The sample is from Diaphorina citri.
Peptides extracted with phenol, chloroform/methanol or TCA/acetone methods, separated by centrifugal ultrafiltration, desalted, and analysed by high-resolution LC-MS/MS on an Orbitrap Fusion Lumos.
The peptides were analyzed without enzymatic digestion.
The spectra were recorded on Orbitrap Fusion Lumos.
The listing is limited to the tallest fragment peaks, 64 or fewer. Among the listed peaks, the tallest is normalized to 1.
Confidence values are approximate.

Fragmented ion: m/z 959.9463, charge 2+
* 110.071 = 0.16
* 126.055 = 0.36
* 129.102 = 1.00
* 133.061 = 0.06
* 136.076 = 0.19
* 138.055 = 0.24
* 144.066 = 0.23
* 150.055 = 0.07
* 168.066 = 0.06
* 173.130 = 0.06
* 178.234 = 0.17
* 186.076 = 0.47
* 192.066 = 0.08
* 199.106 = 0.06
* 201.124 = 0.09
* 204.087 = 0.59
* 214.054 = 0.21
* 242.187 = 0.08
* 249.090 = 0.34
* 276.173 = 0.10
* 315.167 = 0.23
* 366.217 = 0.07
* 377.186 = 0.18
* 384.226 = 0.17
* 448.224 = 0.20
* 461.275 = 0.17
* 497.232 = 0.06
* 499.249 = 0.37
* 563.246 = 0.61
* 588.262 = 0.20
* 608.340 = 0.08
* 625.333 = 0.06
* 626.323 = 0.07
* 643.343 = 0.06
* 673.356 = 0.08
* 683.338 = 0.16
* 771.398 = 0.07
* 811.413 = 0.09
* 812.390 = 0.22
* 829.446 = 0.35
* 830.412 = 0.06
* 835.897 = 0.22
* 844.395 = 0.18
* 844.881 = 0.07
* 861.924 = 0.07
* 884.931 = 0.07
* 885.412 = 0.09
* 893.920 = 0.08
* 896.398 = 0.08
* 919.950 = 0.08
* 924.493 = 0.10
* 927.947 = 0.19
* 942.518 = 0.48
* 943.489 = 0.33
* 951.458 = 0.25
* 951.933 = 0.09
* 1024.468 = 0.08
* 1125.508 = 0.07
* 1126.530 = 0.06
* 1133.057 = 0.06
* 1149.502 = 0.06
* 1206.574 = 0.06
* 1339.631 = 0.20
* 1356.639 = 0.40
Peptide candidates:
- TM(ox)KADPSGSQEYFKTVN: 99%
Mods: oxidation on M2 | Formula: C82H127N21O30S | Monoisotopic mass: 1917.8778 Da | Bonds covered: 9 of 16 | Species: Diaphorina citri
Peak assignments: 563.25 (b5), 1356.64 (y12), 499.25 (b5-CH4SO), 249.09 (b2), 315.17 (y3-H2O), 835.90 (y15++), 1339.63 (y12-NH3), 448.22 (b4), 136.08 (immonium Y), 927.95 (precursor-CH4SO++), 844.40 (b15++), 377.19 (b3), 384.23 (b4-CH4SO), 461.28 (y4), 683.34 (b7-CH4SO), 885.41 (b16-NH3++), 608.34 (y5), 893.92 (b16++), 884.93 (b16-H2O++), 771.40 (y6), 133.06 (y1)